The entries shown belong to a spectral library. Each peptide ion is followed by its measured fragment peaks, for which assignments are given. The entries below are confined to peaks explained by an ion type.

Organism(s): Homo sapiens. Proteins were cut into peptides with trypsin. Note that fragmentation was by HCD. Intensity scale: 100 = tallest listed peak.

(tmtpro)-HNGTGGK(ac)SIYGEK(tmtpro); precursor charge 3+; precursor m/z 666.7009
• x=110.071 y=10 [immonium H]
• x=136.076 y=35 [immonium Y]
• x=285.156 y=6 [int(GGK(ac))]
• x=305.216 y=14 [whole tag]
• x=307.173 y=9 [b3 2+]
• x=377.203 y=6 [b5-H2O 2+]
• x=386.208 y=6 [b5 2+]
• x=414.280 y=8 [a1]
• x=414.719 y=9 [b6 2+]
• x=442.275 y=26 [b1]
• x=451.322 y=41 [y1]
• x=499.771 y=42 [b7 2+]
• x=534.282 y=100 [b8-H2O 2+]
• x=543.288 y=32 [b8 2+]
• x=556.317 y=16 [b2]
• x=580.364 y=18 [y2]
• x=590.823 y=8 [b9-H2O 2+]
• x=613.338 y=9 [b3]
• x=637.385 y=92 [y3]
• x=714.387 y=14 [b4]
• x=771.408 y=11 [b5]
• x=800.448 y=79 [y4]
• x=828.430 y=30 [b6]
• x=913.533 y=10 [y5]
• x=998.535 y=10 [b7]
• x=1000.563 y=11 [y6]
• x=1067.554 y=11 [b8-H2O]
• x=1085.568 y=6 [b8]
Match probability: 90%

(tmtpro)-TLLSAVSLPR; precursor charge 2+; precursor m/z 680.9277
• x=175.119 y=30 [y1]
• x=255.145 y=100 [y2-NH3]
• x=272.172 y=63 [y2]
• x=305.216 y=16 [whole tag]
• x=406.263 y=44 [b1]
• x=472.288 y=21 [y4]
• x=519.347 y=44 [b2]
• x=632.432 y=42 [b3]
• x=642.391 y=18 [y6]
• x=671.922 y=17 [p-H2O 2+]
• x=701.452 y=26 [b4-H2O]
• x=719.461 y=41 [b4]
• x=729.425 y=43 [y7]
• x=772.488 y=18 [b5-H2O]
• x=790.499 y=65 [b5]
• x=842.508 y=32 [y8]
• x=889.569 y=33 [b6]
• x=955.591 y=42 [y9]
• x=958.589 y=36 [b7-H2O]
• x=976.600 y=39 [b7]
• x=1071.672 y=18 [b8-H2O]
Match probability: 99%